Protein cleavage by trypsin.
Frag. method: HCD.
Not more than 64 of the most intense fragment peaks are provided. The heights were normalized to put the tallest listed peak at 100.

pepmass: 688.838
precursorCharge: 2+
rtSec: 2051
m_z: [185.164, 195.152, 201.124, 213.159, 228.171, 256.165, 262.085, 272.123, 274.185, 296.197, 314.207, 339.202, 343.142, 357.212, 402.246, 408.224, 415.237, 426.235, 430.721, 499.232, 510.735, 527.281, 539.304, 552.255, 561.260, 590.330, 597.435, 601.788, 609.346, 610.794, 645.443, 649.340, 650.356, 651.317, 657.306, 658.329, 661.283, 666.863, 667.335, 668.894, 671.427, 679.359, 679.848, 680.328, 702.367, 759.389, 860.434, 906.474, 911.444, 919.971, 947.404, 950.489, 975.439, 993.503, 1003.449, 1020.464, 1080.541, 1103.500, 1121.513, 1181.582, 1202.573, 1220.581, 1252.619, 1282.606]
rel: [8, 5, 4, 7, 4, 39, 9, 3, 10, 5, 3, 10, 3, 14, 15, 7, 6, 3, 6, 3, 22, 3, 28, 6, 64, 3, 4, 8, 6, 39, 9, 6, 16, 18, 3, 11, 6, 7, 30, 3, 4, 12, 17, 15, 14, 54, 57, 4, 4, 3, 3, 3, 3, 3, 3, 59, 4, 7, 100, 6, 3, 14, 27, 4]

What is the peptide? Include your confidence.
[+43.0058]-LVTC[+57.0215]TGYHQVR (confidence 99%)

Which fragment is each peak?
1121.513 [y9] | 561.260 [y9++] | 1020.464 [y8] | 860.434 [y7] | 759.389 [y6] | 610.794 [y10++] | 256.165 [b2] | 539.304 [y4] | 510.735 [y8++] | 402.246 [y3] | 680.328 [prec-NH3++] | 357.212 [b3] | 1220.581 [y10] | 702.367 [y5] | 339.202 [b3-H2O] | 274.185 [y2] | 262.085 [internal-TC[+57.0215]] | 601.788 [b10++] | 1103.500 [b9] | 430.721 [y7++] | 552.255 [b9++] | 228.171 [a2] | 201.124 [internal-VT] | 975.439 [b8] | 657.306 [b6-H2O] | 499.232 [b4-H2O]